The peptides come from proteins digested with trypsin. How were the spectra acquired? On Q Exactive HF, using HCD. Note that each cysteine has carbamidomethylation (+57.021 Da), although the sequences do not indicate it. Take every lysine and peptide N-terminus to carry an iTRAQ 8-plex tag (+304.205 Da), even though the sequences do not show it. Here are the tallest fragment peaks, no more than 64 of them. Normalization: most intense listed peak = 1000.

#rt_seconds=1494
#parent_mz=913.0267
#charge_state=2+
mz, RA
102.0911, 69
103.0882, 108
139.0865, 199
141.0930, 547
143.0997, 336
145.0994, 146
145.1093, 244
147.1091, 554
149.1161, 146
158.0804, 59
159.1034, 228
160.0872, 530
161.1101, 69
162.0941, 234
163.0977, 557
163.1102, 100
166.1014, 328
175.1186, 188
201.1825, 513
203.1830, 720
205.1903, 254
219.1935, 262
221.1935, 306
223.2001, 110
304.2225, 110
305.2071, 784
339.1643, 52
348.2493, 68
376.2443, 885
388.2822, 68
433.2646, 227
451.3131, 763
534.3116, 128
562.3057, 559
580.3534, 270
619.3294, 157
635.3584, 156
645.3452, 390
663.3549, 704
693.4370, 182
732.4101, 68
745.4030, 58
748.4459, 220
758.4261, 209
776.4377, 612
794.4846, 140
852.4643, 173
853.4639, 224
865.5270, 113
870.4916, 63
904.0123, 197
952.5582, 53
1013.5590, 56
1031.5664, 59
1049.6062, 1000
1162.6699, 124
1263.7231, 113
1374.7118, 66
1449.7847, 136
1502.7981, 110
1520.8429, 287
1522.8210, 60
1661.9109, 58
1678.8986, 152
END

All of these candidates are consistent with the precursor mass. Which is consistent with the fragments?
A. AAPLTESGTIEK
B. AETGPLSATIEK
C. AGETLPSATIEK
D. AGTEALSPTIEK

Candidate C, AGETLPSATIEK. The b and y ions that match come to 7 for A, 10 for B, 15 for C and 10 for D.

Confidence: 0.99
Assignments: intact tag 305.2071 | a1 348.2493 | b1 376.2443 | b2 433.2646 | y1 451.3131 | a3 534.3116 | b3 562.3057 | y2 580.3534 | a4 635.3584 | b4-H2O 645.3452 | b4 663.3549 | y3 693.4370 | a5 748.4459 | b5-H2O 758.4261 | b5 776.4377 | y4 794.4846 | y5 865.5270 | precursor-H2O++ 904.0123 | y6 952.5582 | b8-H2O 1013.5590 | b8 1031.5664 | y7 1049.6062 | y8 1162.6699 | y9 1263.7231 | b11 1374.7118 | y11 1449.7847